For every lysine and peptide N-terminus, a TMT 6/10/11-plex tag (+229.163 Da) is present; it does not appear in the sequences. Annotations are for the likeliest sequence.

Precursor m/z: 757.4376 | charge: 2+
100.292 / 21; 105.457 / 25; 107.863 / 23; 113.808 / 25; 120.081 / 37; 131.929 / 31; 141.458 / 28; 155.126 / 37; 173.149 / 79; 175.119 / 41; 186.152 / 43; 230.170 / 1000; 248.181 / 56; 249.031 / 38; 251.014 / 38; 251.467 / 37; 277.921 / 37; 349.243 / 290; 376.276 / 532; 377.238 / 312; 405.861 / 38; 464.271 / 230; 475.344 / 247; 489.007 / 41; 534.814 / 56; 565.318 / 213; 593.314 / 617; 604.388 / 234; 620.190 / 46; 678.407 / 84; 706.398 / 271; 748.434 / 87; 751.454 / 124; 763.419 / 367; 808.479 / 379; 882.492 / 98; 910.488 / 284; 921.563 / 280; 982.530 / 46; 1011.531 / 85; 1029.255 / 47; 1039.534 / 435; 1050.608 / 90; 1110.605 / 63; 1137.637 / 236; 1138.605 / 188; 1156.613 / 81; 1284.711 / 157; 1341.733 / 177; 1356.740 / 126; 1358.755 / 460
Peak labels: 120.081 is immonium F | 230.170 is tag ion | 349.243 is a1 | 376.276 is y1 | 377.238 is b1 | 464.271 is b2 | 475.344 is y2 | 565.318 is a3 | 593.314 is b3 | 604.388 is y3 | 678.407 is a4 | 706.398 is b4 | 748.434 is precursor-H2O 2+ | 751.454 is y4 | 763.419 is b5 | 808.479 is y5 | 882.492 is a6 | 910.488 is b6 | 921.563 is y6 | 1011.531 is a7 | 1039.534 is b7 | 1050.608 is y7 | 1110.605 is a8 | 1137.637 is y8 | 1138.605 is b8
Proposed sequence: FSELGFEVK
Probability: 99%
Mods: only the fixed ones
Monoisotopic mass: 1512.8594 Da
Explained intensity: 79%
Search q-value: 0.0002
Protein: Caspase-6 (CASP6, A0A8C0Z5M7)
Position in protein: 282-290
Organism: Canis lupus

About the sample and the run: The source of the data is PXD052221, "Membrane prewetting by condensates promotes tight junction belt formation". The sample comes from Canis lupus familiaris. The sample: strain: MDCK-II. Protein cleavage by trypsin. The experiment used Orbitrap Fusion Lumos as its mass spectrometer.